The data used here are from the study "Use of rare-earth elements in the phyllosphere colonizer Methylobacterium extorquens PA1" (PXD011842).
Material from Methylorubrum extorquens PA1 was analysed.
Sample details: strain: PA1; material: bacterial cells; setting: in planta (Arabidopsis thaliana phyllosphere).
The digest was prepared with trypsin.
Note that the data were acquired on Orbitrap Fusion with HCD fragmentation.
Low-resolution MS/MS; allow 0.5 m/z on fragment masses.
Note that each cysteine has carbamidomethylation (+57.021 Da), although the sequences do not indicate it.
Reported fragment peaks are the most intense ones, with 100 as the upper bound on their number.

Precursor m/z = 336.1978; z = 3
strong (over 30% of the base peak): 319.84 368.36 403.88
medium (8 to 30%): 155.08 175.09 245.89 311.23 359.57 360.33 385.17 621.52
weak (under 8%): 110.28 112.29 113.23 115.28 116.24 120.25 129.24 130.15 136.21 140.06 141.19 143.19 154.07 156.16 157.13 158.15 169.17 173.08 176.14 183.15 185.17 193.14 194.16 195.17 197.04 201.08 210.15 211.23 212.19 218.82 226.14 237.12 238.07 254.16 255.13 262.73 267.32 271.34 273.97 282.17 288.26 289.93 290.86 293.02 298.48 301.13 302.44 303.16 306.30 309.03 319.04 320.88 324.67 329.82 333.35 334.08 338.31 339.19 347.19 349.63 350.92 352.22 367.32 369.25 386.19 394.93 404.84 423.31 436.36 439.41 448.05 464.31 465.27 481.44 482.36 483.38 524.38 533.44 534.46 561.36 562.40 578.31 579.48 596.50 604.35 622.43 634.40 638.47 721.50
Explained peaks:
175.09 → y1
288.26 → y2
385.17 → y3
638.47 → y5
319.84 → y5++
368.36 → y6++
245.89 → y6+++
403.88 → y7++
621.52 → y5-NH3
173.08 → a2
386.19 → y3 isotope
Ranking:
- EAAPPRPIR: 99%
Mods: none; Chemical formula: C44H75N15O12; Monoisotopic mass: 1005.5720 Da; Precursor mass error: -0.4 ppm; Explained intensity: 53%; Cleavages seen: 6 of 8; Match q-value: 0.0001; Observed mass: 1005.572 Da